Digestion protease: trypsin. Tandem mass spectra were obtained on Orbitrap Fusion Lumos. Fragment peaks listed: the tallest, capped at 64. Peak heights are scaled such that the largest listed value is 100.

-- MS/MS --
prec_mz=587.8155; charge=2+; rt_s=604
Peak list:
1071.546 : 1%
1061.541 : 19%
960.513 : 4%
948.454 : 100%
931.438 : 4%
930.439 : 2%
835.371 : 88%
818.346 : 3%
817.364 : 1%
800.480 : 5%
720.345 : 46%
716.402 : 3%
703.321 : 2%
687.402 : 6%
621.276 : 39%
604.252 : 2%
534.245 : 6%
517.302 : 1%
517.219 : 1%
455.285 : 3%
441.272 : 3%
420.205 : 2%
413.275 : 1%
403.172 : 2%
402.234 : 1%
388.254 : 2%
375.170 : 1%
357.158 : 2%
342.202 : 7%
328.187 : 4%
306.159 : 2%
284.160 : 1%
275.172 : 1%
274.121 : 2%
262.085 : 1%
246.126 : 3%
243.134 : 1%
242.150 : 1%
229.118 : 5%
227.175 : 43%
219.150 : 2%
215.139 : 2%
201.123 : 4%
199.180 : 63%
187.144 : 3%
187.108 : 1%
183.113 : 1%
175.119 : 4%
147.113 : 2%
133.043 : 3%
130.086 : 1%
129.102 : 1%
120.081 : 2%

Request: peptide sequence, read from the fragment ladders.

The neutral mass of the precursor (m/z 587.8155, 2+) is 1173.616 Da.

y ladder as read from the C-terminus, with water plus a proton (19.018) as the base:
y1 175.119: +156.101 = R
y2 306.159: +131.040 = M
y3 420.205: +114.046 = N
y4 534.245: +114.040 = N
y5 621.276: +87.031 = S
y6 720.345: +99.069 = V
y7 835.371: +115.026 = D
y8 948.454: +113.083 = L/I
y9 1061.541: +113.087 = L/I
Intact peptide (MH+) less the final y ion: 113.08 = L/I

b-ion ladder, read starting at the N-terminus, from a single proton (1.007):
b2 227.175: +226.168 = a mass that would fit L/I + L/I
b4 455.285: +228.110 = a gap (could be D + L/I, or E + V, or M + P, in either order)

The matched sequence, ILIDVSNNMR, has a theoretical mass of 1173.618 Da. The mass differences alone cannot distinguish L from I.

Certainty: high
Matched peaks: 948.45: y8 | 835.37: y7 | 199.18: a2 | 720.35: y6 | 227.18: b2 | 621.28: y5 | 1061.54: y9 | 342.20: int(LID) | 534.25: y4 | 229.12: int(ID) | 175.12: y1 | 328.19: int(IDV) | 201.12: int(ID-CO) | 818.35: y7-NH3 | 441.27: int(LIDV) | 455.29: b4 | 420.21: y3 | 930.44: y8-H2O | 306.16: y2 | 703.32: y6-NH3 | 604.25: y5-NH3 | 403.17: y3-NH3 | 817.36: y7-H2O | 187.11: int(VS) | 517.22: y4-NH3